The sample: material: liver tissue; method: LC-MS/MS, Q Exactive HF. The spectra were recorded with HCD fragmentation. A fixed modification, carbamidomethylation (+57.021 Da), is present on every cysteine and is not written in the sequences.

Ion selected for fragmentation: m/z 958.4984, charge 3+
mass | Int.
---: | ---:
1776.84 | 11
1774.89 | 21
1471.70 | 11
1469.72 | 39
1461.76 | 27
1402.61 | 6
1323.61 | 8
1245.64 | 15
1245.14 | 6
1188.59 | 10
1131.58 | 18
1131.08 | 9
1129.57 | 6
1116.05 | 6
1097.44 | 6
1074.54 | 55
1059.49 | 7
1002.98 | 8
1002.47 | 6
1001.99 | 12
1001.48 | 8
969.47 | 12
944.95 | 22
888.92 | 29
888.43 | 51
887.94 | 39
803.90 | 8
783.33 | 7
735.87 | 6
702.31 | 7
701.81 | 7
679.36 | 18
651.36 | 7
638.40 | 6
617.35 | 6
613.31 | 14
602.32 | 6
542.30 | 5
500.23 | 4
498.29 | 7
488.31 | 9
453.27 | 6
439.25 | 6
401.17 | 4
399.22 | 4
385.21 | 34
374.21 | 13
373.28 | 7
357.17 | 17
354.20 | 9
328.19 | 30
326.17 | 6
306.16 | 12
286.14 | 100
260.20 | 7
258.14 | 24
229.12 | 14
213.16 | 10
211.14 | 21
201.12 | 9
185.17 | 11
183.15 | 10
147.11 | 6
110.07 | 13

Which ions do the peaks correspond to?
y1 147.11; y2 260.20; y3 373.28; y4 488.31; y5 617.35; y9 1129.57; y12 1469.72; y13²⁺ 803.90; y15 1774.89; y15²⁺ 887.94; y16²⁺ 969.47; y18²⁺ 1074.54; y19²⁺ 1131.08; y20²⁺ 1188.59; y21²⁺ 1245.14; b3 286.14; b4 385.21; b5 498.29; b6 613.31; a3 258.14; int LP-CO 183.15; int IV-CO 185.17; int LD-CO 201.12; int LP 211.14; int IV 213.16; int LD 229.12; int PAH 306.16; int DLP 326.17; int VLD 328.19; int PLY 374.21; int LDLP 439.25; int PLYPA 542.30; int PLYPAH 679.36; imm(H) 110.07; y19²⁺ isotope 1131.58; y21²⁺ isotope 1245.64

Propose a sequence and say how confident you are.
DGIVLDLPLYPAHPQDFHEVEDLIK (high, 99%)